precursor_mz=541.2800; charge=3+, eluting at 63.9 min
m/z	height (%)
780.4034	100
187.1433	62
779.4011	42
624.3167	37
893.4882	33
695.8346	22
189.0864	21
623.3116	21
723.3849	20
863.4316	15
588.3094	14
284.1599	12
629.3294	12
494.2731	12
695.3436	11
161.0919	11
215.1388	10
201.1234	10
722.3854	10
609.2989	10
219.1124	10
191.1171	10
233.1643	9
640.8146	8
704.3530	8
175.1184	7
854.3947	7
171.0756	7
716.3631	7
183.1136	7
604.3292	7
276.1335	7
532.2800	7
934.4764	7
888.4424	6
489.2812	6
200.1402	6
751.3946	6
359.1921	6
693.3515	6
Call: TLQVEYHFETVQK
Match confidence: 90%
Competing matches: none in contention
Elemental formula: C74H112N18O23
Calculated mass: 1620.8148 Da
Precursor error: +2.1 ppm
Bond coverage: 4 of 12
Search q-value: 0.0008
Source protein: Copine-1 (LOC100756430, A0A9J7H1G1)
Protein's organism: Cricetulus griseus
Precursor neutral mass: 1620.818 Da
Residues the ladder does not order: T1-L2, Q3-Y6, E9-K13
Assignments:
187.1433: a2
215.1388: b2
604.3292: y5
695.3436: y11-H2O 2+
695.8346: y11-NH3 2+
704.3530: y11 2+
716.3631: b6-H2O
751.3946: y6
854.3947: b7-NH3
888.4424: y7

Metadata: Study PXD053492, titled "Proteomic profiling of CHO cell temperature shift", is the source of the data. Material from Cricetulus griseus was analysed. Conditions of this sample: strain: CHO-K1 (monoclonal antibody producing); material: cells; medium: SFM-II; treatment: 37 °C (no shift). The proteins had been digested by trypsin. Fragmentation: HCD; instrument: Orbitrap Eclipse.